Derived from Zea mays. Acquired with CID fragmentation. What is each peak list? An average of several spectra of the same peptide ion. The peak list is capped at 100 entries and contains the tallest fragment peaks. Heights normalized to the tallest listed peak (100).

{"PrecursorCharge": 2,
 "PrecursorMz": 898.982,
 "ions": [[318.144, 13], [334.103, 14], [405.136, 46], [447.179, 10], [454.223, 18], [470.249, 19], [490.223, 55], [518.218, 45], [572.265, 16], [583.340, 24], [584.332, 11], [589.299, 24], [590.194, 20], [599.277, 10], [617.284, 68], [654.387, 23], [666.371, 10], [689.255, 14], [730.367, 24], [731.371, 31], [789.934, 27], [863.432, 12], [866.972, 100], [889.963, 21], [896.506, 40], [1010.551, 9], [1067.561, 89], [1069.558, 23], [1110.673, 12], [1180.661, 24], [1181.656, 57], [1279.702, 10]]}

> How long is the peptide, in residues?
Length: 17 residues.

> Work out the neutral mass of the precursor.
1795.949 Da, found by subtracting 1.00728 from the m/z and multiplying the difference by 2.

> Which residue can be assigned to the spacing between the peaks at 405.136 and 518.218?
The spacing of 113.082 matches leucine or isoleucine (L/I), whose residue mass is 113.084.

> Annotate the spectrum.
y5	583.34
y6 +A	654.39
y8 +LE	896.51
y9 +N	1010.55
y10 +G	1067.56
y11 +L	1180.66
y12 +V	1279.70
y15++ +ADL	789.93
y16++ +M[+15.9949]	863.43
b4	405.14
b5 +L	518.22
b6 +V	617.28
b7 +L	730.37
b5-CH4SO	454.22
b6-H2O	599.28
b7-CH4SO	666.37
a5	490.22
a6	589.30
precursor-CH4SO++	866.97
precursor-H2O++	889.96
int(M[+15.9949]AD)	334.10
int(M[+15.9949]ADL)	447.18

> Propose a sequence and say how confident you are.
AM[+15.9949]ADLVLGNLEAHVLSK
Estimated confidence: very high

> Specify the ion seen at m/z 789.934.
The identity of the m/z 789.934 peak is y15++: the last 15 residues (ADLVLGNLEAHVLSK), charge 2+.